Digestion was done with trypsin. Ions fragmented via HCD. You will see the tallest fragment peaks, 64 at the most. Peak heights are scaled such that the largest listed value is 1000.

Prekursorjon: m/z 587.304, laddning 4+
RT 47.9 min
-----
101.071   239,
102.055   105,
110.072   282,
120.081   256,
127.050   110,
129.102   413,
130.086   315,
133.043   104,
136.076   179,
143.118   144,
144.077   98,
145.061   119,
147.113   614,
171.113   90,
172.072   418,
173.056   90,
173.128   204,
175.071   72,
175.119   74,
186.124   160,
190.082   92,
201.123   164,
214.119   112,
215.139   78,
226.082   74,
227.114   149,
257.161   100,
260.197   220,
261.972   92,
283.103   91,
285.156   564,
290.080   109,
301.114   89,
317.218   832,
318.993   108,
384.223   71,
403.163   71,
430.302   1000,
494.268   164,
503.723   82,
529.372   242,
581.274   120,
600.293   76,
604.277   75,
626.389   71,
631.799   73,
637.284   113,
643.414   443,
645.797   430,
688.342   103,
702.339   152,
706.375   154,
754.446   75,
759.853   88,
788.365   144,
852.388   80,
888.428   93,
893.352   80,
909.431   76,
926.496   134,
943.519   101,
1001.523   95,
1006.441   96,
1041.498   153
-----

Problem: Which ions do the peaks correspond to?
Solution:
| m/z | ion |
|---|---|
| 147.113 | y(1) |
| 260.197 | y(2) |
| 317.218 | y(3) |
| 430.302 | y(4) |
| 529.372 | y(5) |
| 643.414 | y(6) |
| 943.519 | y(9) |
| 172.072 | b(2) |
| 285.156 | b(3) |
| 888.428 | b(8) |
| 1001.523 | b(9) |
| 581.274 | b(10)++ |
| 645.797 | b(11)++ |
| 702.339 | b(12)++ |
| 759.853 | b(13)++ |
| 788.365 | b(14)++ |
| 852.388 | b(15)++ |
| 129.102 | y(1)-H2O |
| 130.086 | y(1)-NH3 |
| 626.389 | y(6)-NH3 |
| 754.446 | y(7)-NH3 |
| 926.496 | y(9)-NH3 |
| 637.284 | b(11)-NH3++ |
| 144.077 | a(2) |
| 257.161 | a(3) |
| 143.118 | internal-GL-CO |
| 145.061 | internal-N(+0.98)G-CO |
| 171.113 | internal-GL |
| 173.056 | internal-N(+0.98)G |
| 186.124 | internal-NV-CO |
| 214.119 | internal-NV |
| 215.139 | internal-LT |
| 290.080 | internal-C(+57.02)E |
| 301.114 | internal-N(+0.98)GQ |
| 384.223 | internal-NVIG |
| 403.163 | internal-IC(+57.02)E |
| 101.071 | Q immonium |
| 102.055 | E immonium |
| 110.072 | H immonium |
| 133.043 | C(cam) immonium |

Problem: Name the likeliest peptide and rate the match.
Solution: NGLLTDHHIC(+57.02)EIN(+0.98)GQNVIGLK (0.95)

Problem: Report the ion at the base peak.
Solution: m/z: 430.302 | Ion: y(4) | Description: the last 4 residues (IGLK), charge 1+